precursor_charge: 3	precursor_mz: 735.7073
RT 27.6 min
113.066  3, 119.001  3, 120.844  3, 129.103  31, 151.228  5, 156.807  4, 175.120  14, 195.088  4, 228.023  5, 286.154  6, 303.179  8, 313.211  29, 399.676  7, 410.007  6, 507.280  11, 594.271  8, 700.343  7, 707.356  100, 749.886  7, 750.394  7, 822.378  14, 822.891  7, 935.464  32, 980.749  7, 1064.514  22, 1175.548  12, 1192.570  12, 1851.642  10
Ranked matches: {"RREEEGKKQELDLNSSMR": "99%"}
Intensity explained: 73%; Protein match: Protein PALS1 (PALS1, Q8N3R9); Position in protein: 69-86; Measured neutral mass: 2204.100 Da
Fragment ions: y1 = 175.120; b4^2 = 286.154; b2 = 313.211; b8^2 = 507.280; y5 = 594.271; b5 = 700.343; y6 = 707.356; b12^2 = 749.886; b12^2+i = 750.394; y7 = 822.378; y8 = 935.464; y9 = 1064.514; y10-17 = 1175.548; y10 = 1192.570

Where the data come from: In terms of species, the sample is from Homo sapiens. Enzymatic digestion was performed using trypsin. Fragmentation mode: HCD.